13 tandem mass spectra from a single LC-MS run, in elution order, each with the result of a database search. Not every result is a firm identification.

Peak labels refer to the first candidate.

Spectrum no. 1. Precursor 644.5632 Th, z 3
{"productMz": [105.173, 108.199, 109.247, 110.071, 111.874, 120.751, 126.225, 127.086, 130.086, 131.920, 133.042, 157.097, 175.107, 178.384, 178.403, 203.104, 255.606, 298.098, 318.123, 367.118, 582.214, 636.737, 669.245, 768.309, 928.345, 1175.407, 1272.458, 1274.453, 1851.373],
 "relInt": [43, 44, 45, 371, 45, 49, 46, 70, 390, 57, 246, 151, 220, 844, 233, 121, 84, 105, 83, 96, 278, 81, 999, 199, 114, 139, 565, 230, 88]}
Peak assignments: 582.21 y4 | 669.25 y5 +S | 768.31 y6 +V | 928.35 y7 +C[+57.0215] | 1175.41 y9 +SC[+57.0215] | 1272.46 y10 +P | 636.74 y10²⁺ | 203.10 b2 +TT | 318.12 y2-NH3 | 175.11 a2 | 298.10 internal C[+57.0215]H | 110.07 imm. H | 133.04 imm. C(cam)
Suggested sequence: TTC[+57.0215]C[+57.0215]HPSC[+57.0215]C[+57.0215]VSSC[+57.0215]C[+57.0215]R [confident]
Precursor mass error: +0.3 ppm
Share of listed intensity explained: 58%
Bonds covered: 7 of 14
Precursor neutral mass: 1930.668 Da
Residues whose order the peaks leave open: C3-H5, S7-C8, S12-R15

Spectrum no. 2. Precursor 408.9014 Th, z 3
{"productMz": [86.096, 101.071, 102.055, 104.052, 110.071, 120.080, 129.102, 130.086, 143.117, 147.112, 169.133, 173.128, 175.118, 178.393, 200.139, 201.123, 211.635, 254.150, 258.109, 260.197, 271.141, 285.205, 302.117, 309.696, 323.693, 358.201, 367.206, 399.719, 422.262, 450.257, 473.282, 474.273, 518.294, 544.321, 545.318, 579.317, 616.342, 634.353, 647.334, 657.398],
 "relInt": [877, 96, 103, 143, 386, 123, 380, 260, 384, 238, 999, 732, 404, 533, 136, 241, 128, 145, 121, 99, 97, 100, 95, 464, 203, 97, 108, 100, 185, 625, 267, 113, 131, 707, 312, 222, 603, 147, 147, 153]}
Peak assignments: 147.11 y1 +K | 260.20 y2 +I | 579.32 y5 +STM | 450.26 b3 +RVH[+57.0215] | 323.69 b5²⁺ +PV | 367.21 b6²⁺ +S | 129.10 y1-H2O | 130.09 y1-NH3 | 474.27 y4-H2O | 120.08 b2-NH3²⁺ | 358.20 b6-H2O²⁺ | 422.26 a3 | 86.10 imm. L/I | 104.05 imm. M | 110.07 imm. H
Suggested sequence: RVH[+57.0215]PVSTMIK [tentative]; [+57.0215]-RVHPVSTMIK [doubtful]
The peaks do not settle the modification site.
Precursor neutral mass: 1223.682 Da

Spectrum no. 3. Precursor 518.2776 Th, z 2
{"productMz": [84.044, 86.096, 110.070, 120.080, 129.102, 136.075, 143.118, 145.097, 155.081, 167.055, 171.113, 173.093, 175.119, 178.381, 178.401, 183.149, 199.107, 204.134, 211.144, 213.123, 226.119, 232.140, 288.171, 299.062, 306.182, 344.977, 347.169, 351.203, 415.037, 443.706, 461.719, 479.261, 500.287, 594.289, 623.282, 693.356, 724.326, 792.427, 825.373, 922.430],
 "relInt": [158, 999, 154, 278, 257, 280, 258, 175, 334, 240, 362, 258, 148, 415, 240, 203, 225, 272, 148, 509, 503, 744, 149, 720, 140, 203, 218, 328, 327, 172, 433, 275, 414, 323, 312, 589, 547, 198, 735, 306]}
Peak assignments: no assignments
Suggested sequence: unassigned
Precursor neutral mass: 1034.541 Da

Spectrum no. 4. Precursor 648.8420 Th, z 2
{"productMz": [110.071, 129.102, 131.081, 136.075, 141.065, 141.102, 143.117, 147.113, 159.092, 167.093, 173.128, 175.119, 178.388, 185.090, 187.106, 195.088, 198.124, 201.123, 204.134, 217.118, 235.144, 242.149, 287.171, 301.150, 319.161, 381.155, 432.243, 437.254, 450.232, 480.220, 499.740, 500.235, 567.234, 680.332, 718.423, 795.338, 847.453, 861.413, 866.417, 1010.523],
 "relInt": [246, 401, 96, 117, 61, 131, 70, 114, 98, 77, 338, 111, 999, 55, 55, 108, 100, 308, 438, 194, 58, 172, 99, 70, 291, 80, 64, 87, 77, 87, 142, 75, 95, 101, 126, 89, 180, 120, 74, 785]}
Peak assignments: 175.12 y1 +R | 718.42 y6 | 847.45 y7 +E | 1010.52 y8 +Y | 287.17 b2 +[+57.0215]-TK | 450.23 b3 +Y | 680.33 b5 +ET | 131.08 a1 | 136.08 imm. Y
Suggested sequence: [+57.0215]-TKYETELSLR [tentative]; TK[+57.0215]YETELSLR [doubtful]
The peaks do not settle the modification site.
Precursor neutral mass: 1295.669 Da

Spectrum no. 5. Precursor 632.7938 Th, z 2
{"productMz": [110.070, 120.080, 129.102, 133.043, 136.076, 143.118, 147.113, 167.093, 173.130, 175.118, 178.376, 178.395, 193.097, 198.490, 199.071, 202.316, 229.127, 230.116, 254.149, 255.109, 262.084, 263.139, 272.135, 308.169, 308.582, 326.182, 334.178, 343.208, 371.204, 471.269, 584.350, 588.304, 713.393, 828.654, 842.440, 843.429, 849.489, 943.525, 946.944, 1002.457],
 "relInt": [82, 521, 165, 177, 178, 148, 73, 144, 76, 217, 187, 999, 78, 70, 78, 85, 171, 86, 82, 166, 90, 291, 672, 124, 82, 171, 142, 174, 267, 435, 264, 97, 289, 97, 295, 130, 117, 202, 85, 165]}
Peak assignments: 175.12 y1 +R | 343.21 y3 +PA | 471.27 y5 +GA | 584.35 y6 +L | 713.39 y7 +E | 842.44 y8 +E | 1002.46 y9 +C[+57.0215] | 229.13 y2-NH3 | 326.18 y3-NH3 | 120.08 imm. F | 133.04 imm. C(cam)
Suggested sequence: GGFC[+57.0215]EELGAPAR selected as M+1 [confident]
Share of listed intensity explained: 36%
Bonds covered: 7 of 11
Precursor neutral mass: 1263.573 Da (M+1 peak)
Residues whose order the peaks leave open: G1-F3, G8-A9, P10-A11

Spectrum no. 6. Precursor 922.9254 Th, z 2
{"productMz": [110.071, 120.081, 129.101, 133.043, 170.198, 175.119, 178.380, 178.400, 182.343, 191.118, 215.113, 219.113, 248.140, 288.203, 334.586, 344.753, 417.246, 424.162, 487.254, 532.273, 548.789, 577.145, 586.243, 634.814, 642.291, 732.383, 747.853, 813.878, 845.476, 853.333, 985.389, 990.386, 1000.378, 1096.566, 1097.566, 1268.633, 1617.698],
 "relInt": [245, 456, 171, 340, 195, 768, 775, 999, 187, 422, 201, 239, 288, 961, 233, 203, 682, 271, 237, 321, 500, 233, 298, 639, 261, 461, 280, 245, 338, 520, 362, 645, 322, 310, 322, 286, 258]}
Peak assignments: 175.12 y1 +R | 288.20 y2 +L | 417.25 y3 +E | 532.27 y4 +D | 732.38 y6 +TV | 845.48 y7 +I | 1096.57 y9 +GH[+57.0215] | 548.79 y9²⁺ | 1268.63 y11 +GD | 634.81 y11²⁺ | 813.88 y14²⁺ +DQD | 219.11 b2 +AF | 1000.38 b9 | 747.85 y13-NH3²⁺ | 191.12 a2 | 110.07 imm. H | 120.08 imm. F | 1097.57 y9+i
Suggested sequence: AFDQDGDGH[+57.0215]ITVDELR [leaning]
Precursor neutral mass: 1843.836 Da

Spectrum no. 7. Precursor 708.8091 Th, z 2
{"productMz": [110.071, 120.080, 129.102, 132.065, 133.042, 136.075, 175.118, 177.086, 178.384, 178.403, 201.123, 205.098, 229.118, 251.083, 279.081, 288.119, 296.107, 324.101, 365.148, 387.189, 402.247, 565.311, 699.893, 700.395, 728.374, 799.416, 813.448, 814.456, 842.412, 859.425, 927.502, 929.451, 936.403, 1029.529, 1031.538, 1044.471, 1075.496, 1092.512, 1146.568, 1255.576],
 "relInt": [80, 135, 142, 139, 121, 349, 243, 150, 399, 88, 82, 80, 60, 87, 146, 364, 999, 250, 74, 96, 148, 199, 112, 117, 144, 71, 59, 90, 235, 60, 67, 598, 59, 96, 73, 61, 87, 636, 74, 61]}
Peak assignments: 175.12 y1 +R | 402.25 y4 +GGL | 565.31 y5 +Y | 728.37 y6 +Y | 842.41 y7 +N | 929.45 y8 +S | 1092.51 y9 +Y | 1255.58 y10 +Y | 324.10 b2 +C[+57.0215]Y | 1075.50 y9-NH3 | 133.04 a1 | 296.11 a2 | 365.15 internal YSN | 136.08 imm. Y
Suggested sequence: C[+57.0215]YYSNYYGGLR selected as M+1 [confident]
Share of listed intensity explained: 58%
Bonds covered: 8 of 10
Precursor neutral mass: 1415.604 Da (M+1 peak)
Residues whose order the peaks leave open: G8-L10

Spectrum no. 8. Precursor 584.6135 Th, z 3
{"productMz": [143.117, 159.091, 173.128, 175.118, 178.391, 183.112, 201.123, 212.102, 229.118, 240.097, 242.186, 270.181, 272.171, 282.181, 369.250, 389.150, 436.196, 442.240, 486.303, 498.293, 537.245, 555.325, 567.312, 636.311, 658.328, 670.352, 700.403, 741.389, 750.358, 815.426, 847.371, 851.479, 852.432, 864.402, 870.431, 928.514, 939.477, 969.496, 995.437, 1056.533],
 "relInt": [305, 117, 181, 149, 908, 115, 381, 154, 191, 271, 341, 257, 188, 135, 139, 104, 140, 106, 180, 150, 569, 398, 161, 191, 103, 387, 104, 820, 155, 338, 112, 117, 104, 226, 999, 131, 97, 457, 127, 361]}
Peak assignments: 175.12 y1 +R | 436.20 y3 +C[+57.0215]T | 537.25 y4 +T | 636.31 y5 +V | 750.36 y6 +N | 864.40 y7 +N | 995.44 y8 +M | 270.18 b2 +[+57.0215]-LV | 369.25 b3 +V | 498.29 b4 +E | 658.33 b5 +C[+57.0215] | 847.37 y7-NH3 | 870.43 b7-H2O | 143.12 a1 | 242.19 a2 | 389.15 internal VEC[+57.0215]
Suggested sequence: [+57.0215]-LVVEC[+57.0215]VMNNVTC[+57.0215]TR [leaning]
Precursor neutral mass: 1750.819 Da

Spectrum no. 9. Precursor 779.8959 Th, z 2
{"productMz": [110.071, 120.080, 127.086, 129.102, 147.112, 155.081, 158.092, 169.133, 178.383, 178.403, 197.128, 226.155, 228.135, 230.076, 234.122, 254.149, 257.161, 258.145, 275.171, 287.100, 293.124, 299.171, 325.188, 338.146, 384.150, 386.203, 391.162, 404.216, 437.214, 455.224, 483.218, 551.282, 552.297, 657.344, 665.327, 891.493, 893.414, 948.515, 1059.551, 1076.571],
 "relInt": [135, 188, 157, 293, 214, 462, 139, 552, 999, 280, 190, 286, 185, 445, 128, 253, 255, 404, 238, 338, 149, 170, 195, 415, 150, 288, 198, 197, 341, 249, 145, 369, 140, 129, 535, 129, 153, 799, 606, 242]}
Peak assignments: 147.11 y1 +K | 275.17 y2 +Q | 404.22 y3 +E | 551.28 y4 +F | 665.33 y5 +N | 891.49 y7 +II | 948.52 y8 +G | 1076.57 y9 +Q | 230.08 b2 +[+57.0215]-GD | 287.10 b3 +G | 384.15 b4 +P | 483.22 b5 +V | 129.10 y1-H2O | 257.16 y2-H2O | 258.15 y2-NH3 | 386.20 y3-H2O | 1059.55 y9-NH3 | 455.22 a5 | 127.09 internal GP-CO | 155.08 internal GP | 169.13 internal PV-CO | 197.13 internal PV | 228.14 internal VQ | 254.15 internal GPV | 299.17 internal QGI | 325.19 internal PVQ | 391.16 internal NFE | 120.08 imm. F
Suggested sequence: [+57.0215]-GDGPVQGIINFEQK [leaning]
Precursor neutral mass: 1557.777 Da

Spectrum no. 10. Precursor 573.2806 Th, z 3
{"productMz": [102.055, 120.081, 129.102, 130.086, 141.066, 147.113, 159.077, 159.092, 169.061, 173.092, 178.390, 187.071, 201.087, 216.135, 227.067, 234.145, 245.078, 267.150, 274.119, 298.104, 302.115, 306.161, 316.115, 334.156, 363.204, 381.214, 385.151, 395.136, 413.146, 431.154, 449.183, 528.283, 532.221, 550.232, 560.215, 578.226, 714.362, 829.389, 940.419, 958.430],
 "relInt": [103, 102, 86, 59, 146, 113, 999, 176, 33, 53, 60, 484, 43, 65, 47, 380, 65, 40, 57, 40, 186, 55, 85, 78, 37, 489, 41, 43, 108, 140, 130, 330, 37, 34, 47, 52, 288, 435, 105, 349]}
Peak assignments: 147.11 y1 +K | 234.15 y2 +S | 267.15 y5²⁺ +ADI | 216.14 b2 +SK | 940.42 b8 | 129.10 y1-H2O | 130.09 y1-NH3 | 102.06 imm. E
Suggested sequence: SKHSEQNELMADISK selected as M+1 [tentative]; SKHSQQDELMADISK selected as M+1 [doubtful]
Different peptides fit this precursor.
Precursor neutral mass: 1716.820 Da (M+1 peak)

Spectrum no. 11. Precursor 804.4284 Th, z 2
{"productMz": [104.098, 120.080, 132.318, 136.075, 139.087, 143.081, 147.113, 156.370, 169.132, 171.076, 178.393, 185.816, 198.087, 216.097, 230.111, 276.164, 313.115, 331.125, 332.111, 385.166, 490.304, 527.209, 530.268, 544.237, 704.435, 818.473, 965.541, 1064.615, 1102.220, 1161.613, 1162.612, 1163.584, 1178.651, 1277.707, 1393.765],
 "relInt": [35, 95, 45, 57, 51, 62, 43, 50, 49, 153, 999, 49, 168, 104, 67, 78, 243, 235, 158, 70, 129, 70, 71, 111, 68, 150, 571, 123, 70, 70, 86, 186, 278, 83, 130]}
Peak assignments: 276.16 y2 +TR | 490.30 y4 +LT | 704.44 y6 +TI | 818.47 y7 +N | 965.54 y8 +F | 1064.62 y9 +V | 1178.65 y10 +N | 1277.71 y11 +V | 216.10 b2 +[+57.0215]-GT | 331.13 b3 +D | 544.24 b5 +VN | 1161.61 y10-NH3 | 198.09 b2-H2O | 313.12 b3-H2O | 527.21 b5-NH3 | 120.08 imm. F | 1162.61 y10-NH3+i
Suggested sequence: [+57.0215]-GTDVNVFNTILTTR [doubtful]
Precursor neutral mass: 1606.842 Da

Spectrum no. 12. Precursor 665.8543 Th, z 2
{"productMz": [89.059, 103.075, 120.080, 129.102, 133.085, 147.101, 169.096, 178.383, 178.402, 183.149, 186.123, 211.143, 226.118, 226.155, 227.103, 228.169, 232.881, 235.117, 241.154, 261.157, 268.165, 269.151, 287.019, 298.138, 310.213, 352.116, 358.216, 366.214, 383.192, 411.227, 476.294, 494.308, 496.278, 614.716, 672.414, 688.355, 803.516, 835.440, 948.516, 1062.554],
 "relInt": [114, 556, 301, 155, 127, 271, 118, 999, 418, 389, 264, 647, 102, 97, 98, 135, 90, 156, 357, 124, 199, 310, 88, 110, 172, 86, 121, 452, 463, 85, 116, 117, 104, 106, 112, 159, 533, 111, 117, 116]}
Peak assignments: 261.16 y2 +NK | 688.36 y6 | 835.44 y7 +F | 948.52 y8 +L | 1062.55 y9 +N | 269.15 b2 +[+26.0157]-LE | 383.19 b3 +N | 496.28 b4 +L | 129.10 y1-H2O | 241.15 a2 | 120.08 imm. F
Suggested sequence: [+26.0157]-LENLFEALNNK [fairly confident]
Precursor mass error: +0.9 ppm
Share of listed intensity explained: 25%
Bonds covered: 5 of 10
Precursor neutral mass: 1329.694 Da
Residues whose order the peaks leave open: L1-E2, E6-N9, N10-K11

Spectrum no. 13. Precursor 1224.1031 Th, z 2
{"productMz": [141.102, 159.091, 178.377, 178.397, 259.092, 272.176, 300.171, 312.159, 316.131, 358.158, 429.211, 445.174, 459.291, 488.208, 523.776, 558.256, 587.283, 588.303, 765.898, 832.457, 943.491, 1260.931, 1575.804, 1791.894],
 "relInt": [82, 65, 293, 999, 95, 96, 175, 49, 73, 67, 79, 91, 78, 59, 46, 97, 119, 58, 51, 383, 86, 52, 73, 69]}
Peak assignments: 459.29 y4 | 832.46 y7 +PFE | 300.17 b2 +LW | 429.21 b3 +E | 558.26 b4 +E | 943.49 y8-NH3 | 272.18 a2 | 445.17 internal WEE | 587.28 internal PFENV | 159.09 imm. W
Suggested sequence: LWEEVTDGDLDTLQPFENVVK [fairly confident]
Precursor mass error: +0.5 ppm
Share of listed intensity explained: 38%
Bonds covered: 5 of 20
Precursor neutral mass: 2446.192 Da
Residues whose order the peaks leave open: L1-W2, V5-Q14, P15-E17, N18-K21

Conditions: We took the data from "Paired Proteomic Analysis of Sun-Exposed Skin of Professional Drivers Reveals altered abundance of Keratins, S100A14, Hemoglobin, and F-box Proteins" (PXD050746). The sample under study is from Homo sapiens. Facial skin collected by microdermabrasion-like sampling; bead-vortex lysis, RapiGest extraction, reduction, alkylation, trypsin digestion, desalting; nanoLC-MS/MS data-dependent acquisition on Orbitrap Fusion Lumos, label-free XIC quantitation in PatternLab V. Sample details: material: facial skin (microdermabrasion sample). The digest was prepared with trypsin. Instrument: Orbitrap Fusion Lumos, HCD.